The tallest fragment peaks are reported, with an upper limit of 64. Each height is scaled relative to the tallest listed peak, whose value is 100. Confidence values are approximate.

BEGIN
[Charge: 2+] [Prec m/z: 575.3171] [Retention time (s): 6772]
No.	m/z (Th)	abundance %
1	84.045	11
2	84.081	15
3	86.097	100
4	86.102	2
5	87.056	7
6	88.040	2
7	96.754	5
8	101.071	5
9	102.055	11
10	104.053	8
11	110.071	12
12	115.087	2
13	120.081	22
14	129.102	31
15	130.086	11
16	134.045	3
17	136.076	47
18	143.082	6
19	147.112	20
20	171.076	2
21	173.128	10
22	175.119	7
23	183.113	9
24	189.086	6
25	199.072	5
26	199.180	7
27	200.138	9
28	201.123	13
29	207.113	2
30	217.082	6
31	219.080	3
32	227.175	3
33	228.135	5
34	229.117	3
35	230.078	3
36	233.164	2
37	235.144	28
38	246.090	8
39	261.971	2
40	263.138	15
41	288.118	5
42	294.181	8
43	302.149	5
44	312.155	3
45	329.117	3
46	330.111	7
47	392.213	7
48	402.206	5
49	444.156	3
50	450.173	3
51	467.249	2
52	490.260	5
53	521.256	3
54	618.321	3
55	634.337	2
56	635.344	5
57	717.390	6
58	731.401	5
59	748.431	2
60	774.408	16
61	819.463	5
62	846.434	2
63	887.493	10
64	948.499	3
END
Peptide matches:
1) VYIGNLGSGAAK | 0.90
Mods: none | Chemical formula: C51H84N14O16 | Intensity explained: 59% | Bonds covered: 5 of 11 | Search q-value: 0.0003 | Source protein: RRM domain-containing protein (TRIADDRAFT_64092, B3S183) | Order not fixed by the main ion series: V1-Y2, G4-L6, S8-A11
Assignments:
- y1 +K, 147.112
- y6, 490.260
- y9 +GNL, 774.408
- y10 +I, 887.493
- b2 +VY, 263.138
- b7, 717.390
- y1-18, 129.102
- y1-17, 130.086
- y2-18, 200.138
- y2-17, 201.123
- a2, 235.144
- AA-28 internal, 115.087
- AA internal, 143.082
- NL internal, 228.135
- immonium K-17, 84.081
- immonium L/I, 86.097
- immonium N, 87.056
- immonium Y, 136.076

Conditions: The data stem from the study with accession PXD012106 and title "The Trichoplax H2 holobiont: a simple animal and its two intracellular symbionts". Sample origin: Trichoplax sp. H2. Sample conditions: material: whole animals. Peptides were generated by digestion with trypsin. Peptides were fragmented with HCD and the spectra were recorded on Q Exactive.